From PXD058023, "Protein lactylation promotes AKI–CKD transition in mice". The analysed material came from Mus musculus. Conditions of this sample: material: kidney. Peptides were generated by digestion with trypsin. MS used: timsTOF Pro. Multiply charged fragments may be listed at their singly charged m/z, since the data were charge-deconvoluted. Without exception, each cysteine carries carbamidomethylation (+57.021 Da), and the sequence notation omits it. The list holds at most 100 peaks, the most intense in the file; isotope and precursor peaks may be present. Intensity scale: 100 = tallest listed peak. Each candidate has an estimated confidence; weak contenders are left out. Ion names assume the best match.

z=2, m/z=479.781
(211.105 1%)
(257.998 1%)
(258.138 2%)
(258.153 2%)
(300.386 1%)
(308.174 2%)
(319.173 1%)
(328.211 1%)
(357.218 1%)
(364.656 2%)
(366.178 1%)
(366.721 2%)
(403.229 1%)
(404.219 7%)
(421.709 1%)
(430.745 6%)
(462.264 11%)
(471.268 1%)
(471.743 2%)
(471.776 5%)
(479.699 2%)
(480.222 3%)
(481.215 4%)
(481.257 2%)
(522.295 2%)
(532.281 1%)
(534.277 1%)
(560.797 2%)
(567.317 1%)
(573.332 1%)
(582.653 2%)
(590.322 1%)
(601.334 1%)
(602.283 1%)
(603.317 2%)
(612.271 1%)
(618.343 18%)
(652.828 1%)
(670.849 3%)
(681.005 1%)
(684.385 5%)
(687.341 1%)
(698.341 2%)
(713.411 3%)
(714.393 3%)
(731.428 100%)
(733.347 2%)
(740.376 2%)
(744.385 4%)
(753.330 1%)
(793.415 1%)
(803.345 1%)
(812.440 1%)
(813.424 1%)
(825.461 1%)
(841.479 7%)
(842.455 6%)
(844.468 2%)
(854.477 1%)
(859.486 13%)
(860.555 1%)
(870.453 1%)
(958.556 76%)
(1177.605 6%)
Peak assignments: 618.343 = y4 | 731.428 = y5 +L | 859.486 = y6 +Q | 684.385 = b5 | 812.440 = b6 +Q | 713.411 = y5-H2O | 714.393 = y5-NH3 | 841.479 = y6-H2O | 842.455 = y6-NH3 | 211.105 = b2-NH3 | 471.268 = p-NH3++ | 958.556 = p
Putative peptide: VQLK(+86.04)EQK (90%)
Mods: hydroxyisobutyrylation on K4
Molecular formula: C42H75N11O14
Calculated mass: 957.5495 Da
Matched intensity: 68%
Bond coverage: 5 of 6
From protein: Golgin subfamily A member 2 (Golga2, Q921M4)
Position in protein: 753-759
Organism: Mus musculus
Order not fixed by the main ion series: K4-E5